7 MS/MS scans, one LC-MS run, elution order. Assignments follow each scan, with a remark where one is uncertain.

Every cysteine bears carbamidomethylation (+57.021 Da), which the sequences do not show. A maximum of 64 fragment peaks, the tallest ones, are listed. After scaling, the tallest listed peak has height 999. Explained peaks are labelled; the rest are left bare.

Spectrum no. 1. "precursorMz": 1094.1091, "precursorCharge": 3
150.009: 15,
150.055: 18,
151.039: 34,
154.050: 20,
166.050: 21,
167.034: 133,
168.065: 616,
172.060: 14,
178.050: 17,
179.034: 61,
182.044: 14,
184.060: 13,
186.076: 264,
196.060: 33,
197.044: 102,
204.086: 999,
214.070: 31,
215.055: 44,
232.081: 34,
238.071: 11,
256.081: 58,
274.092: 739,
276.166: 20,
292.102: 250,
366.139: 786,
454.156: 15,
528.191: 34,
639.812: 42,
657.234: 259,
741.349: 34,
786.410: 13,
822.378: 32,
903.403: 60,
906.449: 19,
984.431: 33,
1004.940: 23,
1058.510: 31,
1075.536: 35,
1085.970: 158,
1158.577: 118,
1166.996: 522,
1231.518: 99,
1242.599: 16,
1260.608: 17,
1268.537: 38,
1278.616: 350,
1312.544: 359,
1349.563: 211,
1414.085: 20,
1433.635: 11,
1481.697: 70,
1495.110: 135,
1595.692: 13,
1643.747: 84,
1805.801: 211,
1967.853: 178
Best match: unidentified

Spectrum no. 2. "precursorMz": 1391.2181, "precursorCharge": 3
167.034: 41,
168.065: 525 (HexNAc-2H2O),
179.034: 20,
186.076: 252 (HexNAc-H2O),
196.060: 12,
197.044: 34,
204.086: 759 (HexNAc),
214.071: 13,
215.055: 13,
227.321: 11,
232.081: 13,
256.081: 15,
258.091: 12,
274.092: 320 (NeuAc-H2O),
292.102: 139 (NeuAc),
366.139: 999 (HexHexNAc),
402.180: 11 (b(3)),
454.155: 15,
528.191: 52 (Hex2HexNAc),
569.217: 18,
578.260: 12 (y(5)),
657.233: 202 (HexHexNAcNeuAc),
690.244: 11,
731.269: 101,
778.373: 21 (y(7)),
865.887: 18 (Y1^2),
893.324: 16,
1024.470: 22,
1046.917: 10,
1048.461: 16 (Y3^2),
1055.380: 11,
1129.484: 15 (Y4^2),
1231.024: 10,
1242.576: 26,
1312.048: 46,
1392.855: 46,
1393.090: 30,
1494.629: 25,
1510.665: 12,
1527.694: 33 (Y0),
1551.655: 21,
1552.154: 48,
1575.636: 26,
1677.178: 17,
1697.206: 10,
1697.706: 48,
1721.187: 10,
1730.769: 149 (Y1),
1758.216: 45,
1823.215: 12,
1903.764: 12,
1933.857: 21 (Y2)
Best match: CIQAN[Glycan:HexNAc6Hex7NeuAc1]YSLMENGK (0.90)
Modified residues: an N-glycan of composition HexNAc6Hex7NeuAc1 on N5 | Calculated monoisotopic mass: 4170.6272 Da | Cleavages seen: 3 of 12

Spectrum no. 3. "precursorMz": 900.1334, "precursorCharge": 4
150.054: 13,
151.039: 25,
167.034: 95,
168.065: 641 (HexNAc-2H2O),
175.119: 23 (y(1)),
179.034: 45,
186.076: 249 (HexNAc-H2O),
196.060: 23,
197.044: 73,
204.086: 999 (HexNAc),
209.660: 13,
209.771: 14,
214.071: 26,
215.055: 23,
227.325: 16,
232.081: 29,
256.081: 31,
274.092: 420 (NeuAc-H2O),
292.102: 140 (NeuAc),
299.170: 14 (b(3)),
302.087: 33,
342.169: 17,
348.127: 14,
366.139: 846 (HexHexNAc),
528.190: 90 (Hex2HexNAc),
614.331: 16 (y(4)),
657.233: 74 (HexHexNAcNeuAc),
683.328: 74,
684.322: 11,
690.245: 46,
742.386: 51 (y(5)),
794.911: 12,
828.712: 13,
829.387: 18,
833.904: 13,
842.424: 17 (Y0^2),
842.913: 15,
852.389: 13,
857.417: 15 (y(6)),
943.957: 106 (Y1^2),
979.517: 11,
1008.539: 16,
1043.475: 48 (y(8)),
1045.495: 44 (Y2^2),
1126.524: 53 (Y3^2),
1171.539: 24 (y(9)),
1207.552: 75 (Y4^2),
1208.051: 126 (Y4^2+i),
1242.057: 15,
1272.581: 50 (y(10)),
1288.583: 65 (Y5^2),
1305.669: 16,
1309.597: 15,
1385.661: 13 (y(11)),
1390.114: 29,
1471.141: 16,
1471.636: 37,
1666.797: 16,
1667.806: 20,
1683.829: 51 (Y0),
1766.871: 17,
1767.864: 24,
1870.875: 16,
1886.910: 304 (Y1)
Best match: LAN[Glycan:HexNAc4Hex5NeuAc1]LTQGEDQYYLR (0.90)
Modified residues: an N-glycan of composition HexNAc4Hex5NeuAc1 on N3 | Calculated monoisotopic mass: 3596.5034 Da | Cleavages seen: 8 of 13

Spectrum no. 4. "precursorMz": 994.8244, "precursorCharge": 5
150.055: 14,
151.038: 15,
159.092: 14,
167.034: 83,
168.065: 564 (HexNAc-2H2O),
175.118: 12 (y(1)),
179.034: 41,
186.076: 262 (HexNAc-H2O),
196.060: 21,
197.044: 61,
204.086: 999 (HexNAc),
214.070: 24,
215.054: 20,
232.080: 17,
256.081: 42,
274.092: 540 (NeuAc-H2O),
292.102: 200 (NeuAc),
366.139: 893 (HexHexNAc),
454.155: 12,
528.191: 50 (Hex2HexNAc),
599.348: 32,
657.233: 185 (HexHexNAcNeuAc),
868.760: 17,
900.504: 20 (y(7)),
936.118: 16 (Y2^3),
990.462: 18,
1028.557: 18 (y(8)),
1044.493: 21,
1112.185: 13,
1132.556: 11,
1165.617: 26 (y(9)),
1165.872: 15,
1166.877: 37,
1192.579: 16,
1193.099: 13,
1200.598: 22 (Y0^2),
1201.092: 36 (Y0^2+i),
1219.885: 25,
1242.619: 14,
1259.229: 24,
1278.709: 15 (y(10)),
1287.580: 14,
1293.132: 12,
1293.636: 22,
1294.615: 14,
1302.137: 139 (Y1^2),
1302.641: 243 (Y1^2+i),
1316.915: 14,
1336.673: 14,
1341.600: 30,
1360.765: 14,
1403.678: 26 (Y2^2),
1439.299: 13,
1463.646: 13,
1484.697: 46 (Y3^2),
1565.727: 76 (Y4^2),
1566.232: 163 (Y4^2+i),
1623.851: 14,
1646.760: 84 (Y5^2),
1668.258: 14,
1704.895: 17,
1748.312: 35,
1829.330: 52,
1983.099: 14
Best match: FN[Glycan:HexNAc5Hex6NeuAc2]LTETSEAEIHQSFQHLLR (0.90)
Modified residues: an N-glycan of composition HexNAc5Hex6NeuAc2 on N2 | Calculated monoisotopic mass: 4969.0916 Da | Cleavages seen: 5 of 19

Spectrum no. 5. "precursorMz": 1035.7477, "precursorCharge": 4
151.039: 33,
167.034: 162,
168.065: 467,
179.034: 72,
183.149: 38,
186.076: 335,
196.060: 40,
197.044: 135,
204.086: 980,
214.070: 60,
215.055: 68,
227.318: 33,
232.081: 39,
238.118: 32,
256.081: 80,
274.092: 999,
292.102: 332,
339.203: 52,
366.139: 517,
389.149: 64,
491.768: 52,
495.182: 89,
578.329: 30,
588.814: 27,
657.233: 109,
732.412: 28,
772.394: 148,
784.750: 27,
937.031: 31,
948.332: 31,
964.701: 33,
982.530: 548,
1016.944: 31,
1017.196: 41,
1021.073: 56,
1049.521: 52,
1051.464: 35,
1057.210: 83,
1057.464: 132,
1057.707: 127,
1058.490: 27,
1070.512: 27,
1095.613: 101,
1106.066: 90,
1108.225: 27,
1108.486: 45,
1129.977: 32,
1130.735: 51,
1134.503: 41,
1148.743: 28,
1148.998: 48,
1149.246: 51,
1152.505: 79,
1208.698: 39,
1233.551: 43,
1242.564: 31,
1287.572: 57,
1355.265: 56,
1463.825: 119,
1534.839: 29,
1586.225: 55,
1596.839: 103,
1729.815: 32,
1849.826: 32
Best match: no confident match

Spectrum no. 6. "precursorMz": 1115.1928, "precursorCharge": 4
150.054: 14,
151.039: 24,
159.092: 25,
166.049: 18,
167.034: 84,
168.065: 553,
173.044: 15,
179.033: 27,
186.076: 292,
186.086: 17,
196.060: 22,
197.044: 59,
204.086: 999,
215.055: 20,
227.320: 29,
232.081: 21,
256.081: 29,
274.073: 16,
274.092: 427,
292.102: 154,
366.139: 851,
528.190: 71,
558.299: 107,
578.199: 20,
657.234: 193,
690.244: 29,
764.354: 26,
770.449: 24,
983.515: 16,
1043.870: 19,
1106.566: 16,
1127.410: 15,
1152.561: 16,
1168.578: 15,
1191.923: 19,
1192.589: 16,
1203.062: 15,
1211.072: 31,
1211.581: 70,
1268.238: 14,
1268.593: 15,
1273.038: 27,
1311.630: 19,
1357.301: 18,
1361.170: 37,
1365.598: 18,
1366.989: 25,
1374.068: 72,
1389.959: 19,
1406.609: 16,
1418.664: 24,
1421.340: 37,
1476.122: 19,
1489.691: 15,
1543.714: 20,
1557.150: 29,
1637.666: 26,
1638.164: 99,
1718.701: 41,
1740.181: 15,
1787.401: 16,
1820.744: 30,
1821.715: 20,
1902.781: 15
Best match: no peptide assigned

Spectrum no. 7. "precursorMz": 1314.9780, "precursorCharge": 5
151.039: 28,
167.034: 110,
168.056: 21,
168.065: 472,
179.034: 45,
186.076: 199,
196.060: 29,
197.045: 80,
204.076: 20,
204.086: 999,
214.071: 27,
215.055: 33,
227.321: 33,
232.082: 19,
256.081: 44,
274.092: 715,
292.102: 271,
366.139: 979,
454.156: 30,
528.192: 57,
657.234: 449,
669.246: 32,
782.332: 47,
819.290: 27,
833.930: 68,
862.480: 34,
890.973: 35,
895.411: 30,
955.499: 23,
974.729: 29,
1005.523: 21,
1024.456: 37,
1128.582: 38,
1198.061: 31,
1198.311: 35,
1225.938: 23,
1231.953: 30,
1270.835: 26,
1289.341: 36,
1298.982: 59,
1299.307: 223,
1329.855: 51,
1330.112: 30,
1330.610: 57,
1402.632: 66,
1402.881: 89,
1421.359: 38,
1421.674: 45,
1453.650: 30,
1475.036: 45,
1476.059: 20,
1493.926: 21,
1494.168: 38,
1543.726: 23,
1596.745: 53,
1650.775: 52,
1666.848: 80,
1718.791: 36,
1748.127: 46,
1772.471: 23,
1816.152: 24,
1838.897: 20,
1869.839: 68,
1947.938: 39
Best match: unidentified

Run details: Sample details: material: plasma. Digestion of the proteins employed trypsin. The technique used to fragment the peptides was HCD.